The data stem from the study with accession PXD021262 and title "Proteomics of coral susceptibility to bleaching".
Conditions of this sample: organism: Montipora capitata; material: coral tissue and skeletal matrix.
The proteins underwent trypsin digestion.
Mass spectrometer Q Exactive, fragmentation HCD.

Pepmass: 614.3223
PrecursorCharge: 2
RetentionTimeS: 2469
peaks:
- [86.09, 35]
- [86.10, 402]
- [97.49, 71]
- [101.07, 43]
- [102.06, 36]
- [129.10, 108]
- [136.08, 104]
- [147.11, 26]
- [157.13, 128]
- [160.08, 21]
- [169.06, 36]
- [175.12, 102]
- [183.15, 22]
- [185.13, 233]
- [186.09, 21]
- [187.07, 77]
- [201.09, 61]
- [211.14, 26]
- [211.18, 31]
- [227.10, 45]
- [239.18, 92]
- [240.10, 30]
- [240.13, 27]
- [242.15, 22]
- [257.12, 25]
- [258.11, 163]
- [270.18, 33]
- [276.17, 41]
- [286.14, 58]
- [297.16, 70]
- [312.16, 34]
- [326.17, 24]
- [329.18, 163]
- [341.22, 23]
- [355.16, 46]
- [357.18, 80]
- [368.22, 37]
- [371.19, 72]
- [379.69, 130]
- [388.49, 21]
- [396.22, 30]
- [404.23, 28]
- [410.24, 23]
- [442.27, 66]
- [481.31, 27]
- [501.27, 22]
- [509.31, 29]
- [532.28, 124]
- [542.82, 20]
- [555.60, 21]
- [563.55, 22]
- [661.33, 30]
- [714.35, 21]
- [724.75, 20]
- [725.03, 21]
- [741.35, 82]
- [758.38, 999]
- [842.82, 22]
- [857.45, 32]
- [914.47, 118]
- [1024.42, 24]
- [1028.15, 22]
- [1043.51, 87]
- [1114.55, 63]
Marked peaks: 758.38 y6+; 86.10 immonium L/I; 185.13 b2+; 258.11 internal EQ; 379.69 y6++; 157.13 a2+; 532.28 y4+; 914.47 y8+; 175.12 y1+; 1043.51 y9+; 741.35 y6-NH3+; 357.18 internal AEGV; 187.07 internal EG; 371.19 b4+; 1114.55 y10+; 201.09 internal AE; 286.14 internal EGV; 355.16 internal PEQ; 227.10 internal PE; 101.07 immonium Q; 276.17 y2+; 169.06 internal EG-H2O; 102.06 immonium E; 857.45 y7+; 661.33 y5+; 240.10 internal EQ-H2O; 404.23 y3+; 257.12 internal QQ; 326.17 internal VPE
Peptide matches:
1) IAEGVPEQQTR (confidence 0.99)
Mods: none; Molecular formula: C51H86N16O19; Calculated mass: 1226.6255 Da; Mass error: +3.7 ppm; Matched intensity: 71%; Cleavages seen: 10 of 10; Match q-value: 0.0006; Cleavage: one end was not made by the enzyme